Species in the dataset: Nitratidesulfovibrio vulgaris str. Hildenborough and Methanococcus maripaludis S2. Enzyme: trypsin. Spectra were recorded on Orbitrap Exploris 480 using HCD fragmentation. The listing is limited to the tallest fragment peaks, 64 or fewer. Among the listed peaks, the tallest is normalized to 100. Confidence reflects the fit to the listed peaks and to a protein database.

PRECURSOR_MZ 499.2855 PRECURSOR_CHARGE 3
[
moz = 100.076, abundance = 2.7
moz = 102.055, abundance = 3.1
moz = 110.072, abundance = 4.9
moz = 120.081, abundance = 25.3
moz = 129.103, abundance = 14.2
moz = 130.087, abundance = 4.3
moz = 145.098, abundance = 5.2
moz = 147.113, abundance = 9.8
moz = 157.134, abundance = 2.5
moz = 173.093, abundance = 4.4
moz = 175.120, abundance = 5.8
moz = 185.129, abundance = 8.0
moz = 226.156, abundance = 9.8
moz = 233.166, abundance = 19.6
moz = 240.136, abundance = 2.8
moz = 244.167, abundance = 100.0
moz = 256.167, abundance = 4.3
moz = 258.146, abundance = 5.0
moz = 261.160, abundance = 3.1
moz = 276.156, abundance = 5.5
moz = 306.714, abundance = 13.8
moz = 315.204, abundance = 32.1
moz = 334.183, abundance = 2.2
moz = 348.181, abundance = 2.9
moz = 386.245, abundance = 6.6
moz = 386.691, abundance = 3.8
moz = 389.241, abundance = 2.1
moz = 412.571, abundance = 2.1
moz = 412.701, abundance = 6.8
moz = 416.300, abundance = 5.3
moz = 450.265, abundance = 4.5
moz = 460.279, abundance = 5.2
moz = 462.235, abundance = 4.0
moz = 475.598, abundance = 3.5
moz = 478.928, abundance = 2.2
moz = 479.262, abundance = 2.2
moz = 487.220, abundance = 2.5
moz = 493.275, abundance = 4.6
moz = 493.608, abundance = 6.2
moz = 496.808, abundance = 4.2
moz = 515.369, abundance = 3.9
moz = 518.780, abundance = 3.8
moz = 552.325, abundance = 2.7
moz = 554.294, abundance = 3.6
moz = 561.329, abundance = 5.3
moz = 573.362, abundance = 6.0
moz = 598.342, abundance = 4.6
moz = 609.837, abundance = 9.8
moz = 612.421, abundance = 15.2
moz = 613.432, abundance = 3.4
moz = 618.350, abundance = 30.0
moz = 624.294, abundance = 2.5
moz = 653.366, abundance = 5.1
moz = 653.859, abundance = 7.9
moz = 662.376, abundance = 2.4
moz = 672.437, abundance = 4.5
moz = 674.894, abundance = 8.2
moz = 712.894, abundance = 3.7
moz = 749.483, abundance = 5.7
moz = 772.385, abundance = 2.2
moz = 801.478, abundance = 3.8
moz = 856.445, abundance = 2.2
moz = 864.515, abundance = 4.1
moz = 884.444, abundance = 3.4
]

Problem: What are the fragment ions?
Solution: 175.120: y1 +R; 416.300: y3 +LK; 515.369: y4 +V; 612.421: y5 +P; 306.714: y5²⁺; 749.483: y6 +H; 864.515: y7 +D; 496.808: y8²⁺ +K; 561.329: y9²⁺ +E; 618.350: y10²⁺ +N; 412.571: y10³⁺; 674.894: y11²⁺ +L; 450.265: y11³⁺; 261.160: b2 +FL; 552.325: y9-H2O²⁺; 609.837: y10-NH3²⁺; 487.220: b4-NH3; 233.166: a2; 493.608: prec-NH3³⁺; 102.055: E immonium; 110.072: H immonium; 120.081: F immonium

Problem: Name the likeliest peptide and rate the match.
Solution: FLNEKDHPVLKR
Estimated confidence: very high
Alternatives: n/a
Another precursor seems to contribute: ATQKEHEVLAIEK (3+, m/z 499.28): 147.113: y1; 173.093: b2; 276.156: y2; 389.241: y3; 460.279: y4; 573.362: y5; 672.437: y6; 801.478: y7